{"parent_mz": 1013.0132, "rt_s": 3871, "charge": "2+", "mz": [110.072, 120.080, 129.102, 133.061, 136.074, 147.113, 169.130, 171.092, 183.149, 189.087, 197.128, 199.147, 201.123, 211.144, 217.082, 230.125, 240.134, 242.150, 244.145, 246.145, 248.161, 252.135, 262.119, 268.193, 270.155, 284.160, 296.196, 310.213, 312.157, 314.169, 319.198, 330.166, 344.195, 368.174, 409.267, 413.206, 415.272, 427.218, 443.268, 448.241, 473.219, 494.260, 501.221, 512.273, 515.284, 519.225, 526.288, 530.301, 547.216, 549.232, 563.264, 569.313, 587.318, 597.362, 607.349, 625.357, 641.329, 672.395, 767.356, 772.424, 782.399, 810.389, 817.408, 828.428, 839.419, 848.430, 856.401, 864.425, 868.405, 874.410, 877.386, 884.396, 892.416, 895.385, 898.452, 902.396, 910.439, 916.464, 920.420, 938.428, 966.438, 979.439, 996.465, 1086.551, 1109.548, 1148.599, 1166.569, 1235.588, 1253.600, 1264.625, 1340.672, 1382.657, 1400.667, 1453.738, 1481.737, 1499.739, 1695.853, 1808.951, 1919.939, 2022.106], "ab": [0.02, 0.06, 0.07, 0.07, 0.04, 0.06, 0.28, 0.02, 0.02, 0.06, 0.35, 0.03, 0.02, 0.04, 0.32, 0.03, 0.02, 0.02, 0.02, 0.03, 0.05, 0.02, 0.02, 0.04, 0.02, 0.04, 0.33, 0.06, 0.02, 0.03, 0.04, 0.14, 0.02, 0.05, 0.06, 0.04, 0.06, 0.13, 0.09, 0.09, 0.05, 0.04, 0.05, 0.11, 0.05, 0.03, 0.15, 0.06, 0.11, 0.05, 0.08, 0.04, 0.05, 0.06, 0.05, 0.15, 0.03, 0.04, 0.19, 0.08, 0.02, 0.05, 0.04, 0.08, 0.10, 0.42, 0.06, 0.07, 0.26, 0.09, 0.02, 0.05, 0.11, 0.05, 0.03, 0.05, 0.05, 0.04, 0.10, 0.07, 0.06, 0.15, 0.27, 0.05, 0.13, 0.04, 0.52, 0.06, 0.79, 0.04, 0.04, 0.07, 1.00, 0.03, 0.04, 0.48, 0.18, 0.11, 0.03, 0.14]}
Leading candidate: SELPVVFSGIQTGFDEATK (confident)
Molecular formula: C91H141N21O31 | Calculated mass: 2024.0102 Da | Error: +0.8 ppm | Matched intensity: 71% | Neutral mass: 2024.012 Da
Assigned peaks:
mz,ion
147.11,y1
248.16,y2
319.20,y3
448.24,y4
563.26,y5
767.36,y7
868.41,y8
996.47,y9
1109.55,y10
1166.57,y11
1253.60,y12
1400.67,y13
1499.74,y14
1695.85,y16
848.43,y16++
1808.95,y17
217.08,b2
330.17,b3
427.22,b4
526.29,b5
625.36,b6
772.42,b7
129.10,y1-H2O
979.44,y9-NH3
1235.59,y12-H2O
1382.66,y13-H2O
1481.74,y14-H2O
839.42,y16-H2O++
312.16,b3-H2O
607.35,b6-H2O
189.09,a2
597.36,a6
183.15,int LP-CO
197.13,int PV
211.14,int LP
242.15,int IQ
296.20,int PVV
310.21,int LPV
443.27,int PVVF
530.30,int PVVFS
587.32,int PVVFSG
120.08,imm(F)

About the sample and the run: The peptides come from proteins digested with trypsin.